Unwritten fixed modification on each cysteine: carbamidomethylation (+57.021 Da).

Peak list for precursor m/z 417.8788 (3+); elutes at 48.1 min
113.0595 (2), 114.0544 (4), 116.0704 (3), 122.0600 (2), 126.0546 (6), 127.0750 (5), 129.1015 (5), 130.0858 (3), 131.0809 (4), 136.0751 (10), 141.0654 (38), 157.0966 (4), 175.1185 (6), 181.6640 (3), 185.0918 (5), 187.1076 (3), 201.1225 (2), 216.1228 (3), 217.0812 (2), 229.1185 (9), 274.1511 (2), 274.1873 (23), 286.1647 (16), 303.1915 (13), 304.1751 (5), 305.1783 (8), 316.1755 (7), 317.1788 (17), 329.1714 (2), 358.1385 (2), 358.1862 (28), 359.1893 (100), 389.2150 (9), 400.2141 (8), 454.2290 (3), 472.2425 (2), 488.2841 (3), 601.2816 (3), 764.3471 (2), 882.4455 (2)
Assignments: 175.1185 (y(1)), 274.1873 (y(2)), 389.2150 (y(3)), 488.2841 (y(4)), 472.2425 (b(4)), 601.2816 (b(5)), 764.3471 (b(6)), 454.2290 (b(4)-H2O), 217.0812 (a(2)), 136.0751 (immonium Y)
Candidate: DEKVEYVDVR (confidence 0.99)
Modified residues: none
Calculated mass: 1250.6143 Da
Error: +0.2 ppm
Matched intensity: 17%
Measured neutral mass: 1250.615 Da
Residues the ladder does not order: D1-V4

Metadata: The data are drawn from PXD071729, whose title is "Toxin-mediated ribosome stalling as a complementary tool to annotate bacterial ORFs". This one is from Mycobacterium tuberculosis H37Rv. Digestion: trypsin. The instrument was Orbitrap Eclipse.